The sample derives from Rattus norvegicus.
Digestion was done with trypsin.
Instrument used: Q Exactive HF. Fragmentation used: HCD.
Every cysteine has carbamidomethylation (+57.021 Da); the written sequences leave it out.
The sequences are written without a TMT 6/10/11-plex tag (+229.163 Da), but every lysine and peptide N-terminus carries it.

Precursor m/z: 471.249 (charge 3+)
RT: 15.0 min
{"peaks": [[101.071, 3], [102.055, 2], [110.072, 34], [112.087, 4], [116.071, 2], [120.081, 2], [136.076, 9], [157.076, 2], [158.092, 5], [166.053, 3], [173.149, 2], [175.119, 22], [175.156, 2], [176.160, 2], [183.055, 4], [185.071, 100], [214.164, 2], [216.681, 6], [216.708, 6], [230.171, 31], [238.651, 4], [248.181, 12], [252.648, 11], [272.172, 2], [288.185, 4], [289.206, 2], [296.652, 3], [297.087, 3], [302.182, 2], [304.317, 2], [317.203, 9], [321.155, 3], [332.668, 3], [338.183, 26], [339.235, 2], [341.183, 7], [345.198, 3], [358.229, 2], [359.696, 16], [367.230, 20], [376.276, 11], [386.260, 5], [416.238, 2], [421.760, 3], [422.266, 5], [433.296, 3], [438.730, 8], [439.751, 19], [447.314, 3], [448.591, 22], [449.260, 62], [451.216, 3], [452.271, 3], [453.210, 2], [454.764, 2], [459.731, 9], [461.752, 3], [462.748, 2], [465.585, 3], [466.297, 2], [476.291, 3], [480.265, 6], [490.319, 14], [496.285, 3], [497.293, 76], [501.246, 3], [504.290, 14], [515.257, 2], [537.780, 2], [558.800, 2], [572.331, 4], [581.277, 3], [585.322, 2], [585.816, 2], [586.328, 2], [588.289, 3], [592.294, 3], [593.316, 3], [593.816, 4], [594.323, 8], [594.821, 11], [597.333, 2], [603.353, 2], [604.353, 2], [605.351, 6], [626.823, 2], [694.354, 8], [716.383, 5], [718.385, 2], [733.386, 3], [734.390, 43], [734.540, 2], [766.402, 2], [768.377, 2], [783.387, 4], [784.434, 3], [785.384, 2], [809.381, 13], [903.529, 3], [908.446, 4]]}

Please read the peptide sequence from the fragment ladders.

Since the precursor at m/z 471.249 has charge 3+, its neutral mass is 1410.725 Da.

y series, read from the C-terminus, starting from water plus a proton (19.018):
y1 175.119: +156.101 = R
y2 338.183: +163.064 = Y
y3 453.210: +115.027 = D
y5 694.354: +241.144 = a gap, perhaps L/I + Q
y6 809.381: +115.027 = D
y7 908.446: +99.065 = V
Gap from the last y ion to MH+: 503.29 = perhaps H + H, after taking off the terminal +229.16

Reading from the N-terminal end, the b series starts at a proton (1.007):
b1 367.230: +366.223 = H with the terminal +229.16
b2 504.290: +137.060 = H
b3 603.353: +99.063 = V
b4 718.385: +115.032 = D

From these steps alone: HHVD[241.144]DYR.

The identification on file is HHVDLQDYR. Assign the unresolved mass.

241.144 = LQ (calculated 241.143)
Whole peptide: calculated 1410.721 Da, measured 1410.725.

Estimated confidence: 0.99
Fragment ions: 101.07 (imm(Q)), 110.07 (imm(H)), 112.09 (imm(R-NH3)), 136.08 (imm(Y)), 158.09 (y1-NH3), 175.12 (y1), 230.17 (tag ion), 252.65 (b2²⁺), 302.18 (b3²⁺), 321.16 (y2-NH3), 338.18 (y2), 339.24 (a1), 359.70 (b4²⁺), 367.23 (b1), 416.24 (b5²⁺), 453.21 (y3), 476.29 (a2), 480.27 (b6²⁺), 504.29 (b2), 537.78 (b7²⁺), 603.35 (b3), 694.35 (y5), 718.39 (b4), 809.38 (y6), 908.45 (y7)